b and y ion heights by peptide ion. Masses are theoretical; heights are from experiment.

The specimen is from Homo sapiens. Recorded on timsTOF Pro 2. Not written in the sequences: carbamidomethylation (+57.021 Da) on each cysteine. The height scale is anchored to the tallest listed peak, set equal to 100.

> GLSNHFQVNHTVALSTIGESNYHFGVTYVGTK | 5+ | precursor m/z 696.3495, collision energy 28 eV
392.690 25 b7(2+)
442.225 16 b8(2+)
554.793 27 y10(2+)
618.299 30 b11(2+)
636.325 22 y11(2+)
667.834 24 b12(2+)
668.361 30 y6
693.346 19 y12(2+)
703.352 21 b13(2+)
736.862 13 y13(2+)
759.894 20 b14(2+)
767.430 17 y7
784.374 23 b7
801.383 23 y14(2+)
803.410 25 b15(2+)
824.451 30 y8
829.894 100 y15(2+)
853.934 20 b16(2+)
886.436 17 y16(2+)
910.476 24 b17(2+)
936.960 8 y17(2+)
971.520 13 y9
980.476 24 y18(2+)
997.485 15 b9
1003.508 15 b19(2+)
1108.579 12 y10
1405.697 7 b13

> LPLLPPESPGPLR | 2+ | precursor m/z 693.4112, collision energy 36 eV
324.228 45 b3
437.312 72 b4
442.277 15 y4
539.330 58 y5
626.362 26 y6
755.405 34 y7
852.457 55 y8
949.510 100 y9
1001.567 9 b10
1062.594 26 y10
1098.619 10 b11

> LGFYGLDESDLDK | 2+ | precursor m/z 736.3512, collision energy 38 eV
262.140 34 y2
318.181 68 b3
375.224 100 y3
490.251 63 y4
538.266 32 b5
577.283 27 y5
651.350 40 b6
706.325 22 y6
766.377 30 b7
821.352 99 y7
895.420 39 b8
934.436 27 y8
991.458 68 y9
1154.521 45 y10
1301.590 8 y11
1358.611 11 y12

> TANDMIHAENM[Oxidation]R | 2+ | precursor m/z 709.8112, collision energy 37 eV
287.135 21 b3
402.162 36 b4
436.197 16 y3
533.202 41 b5
565.240 54 y4
636.277 47 y5
646.286 26 b6
773.336 100 y6
783.345 20 b7
854.383 28 b8
886.420 13 y7
1017.460 20 y8
1097.468 18 b10
1132.487 20 y9
1246.530 20 y10

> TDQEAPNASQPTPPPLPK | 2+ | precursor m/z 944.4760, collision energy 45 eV
244.166 100 y2
474.183 40 b4
545.220 86 b5
551.355 66 y5
642.273 35 b6
648.408 51 y6
827.353 67 b8
846.508 25 y8
914.385 22 b9
1343.732 48 y13

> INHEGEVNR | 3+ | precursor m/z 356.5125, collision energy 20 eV
289.162 6 y2
420.702 45 y7(2+)
477.723 100 y8(2+)
517.273 23 y4
574.294 51 y5
680.300 26 b6
703.337 33 y6

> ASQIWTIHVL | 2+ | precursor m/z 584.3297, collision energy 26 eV
287.135 85 b3
368.229 75 y3
400.219 44 b4
481.313 71 y4
582.361 49 y5
586.298 34 b5
687.346 54 b6
768.440 94 y6
881.524 100 y7
937.489 82 b8
1096.615 39 y9

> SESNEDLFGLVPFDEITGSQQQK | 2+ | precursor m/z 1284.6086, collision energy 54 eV
662.226 78 b6
675.342 50 y6
775.310 100 b7
776.390 66 y7
922.379 45 b8
979.400 66 b9
1191.553 22 b11
1377.664 8 y12

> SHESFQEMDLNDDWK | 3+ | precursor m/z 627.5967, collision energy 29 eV
333.192 100 y2
354.141 53 b3
423.175 73 b7(2+)
441.173 86 b4
518.724 71 y8(2+)
563.246 24 y4
588.241 78 b5
677.289 55 y5
716.300 63 b6
717.286 74 b12(2+)
790.373 61 y6
845.342 62 b7
905.400 67 y7
976.383 65 b8
1036.440 29 y8
1091.410 79 b9
1165.483 15 y9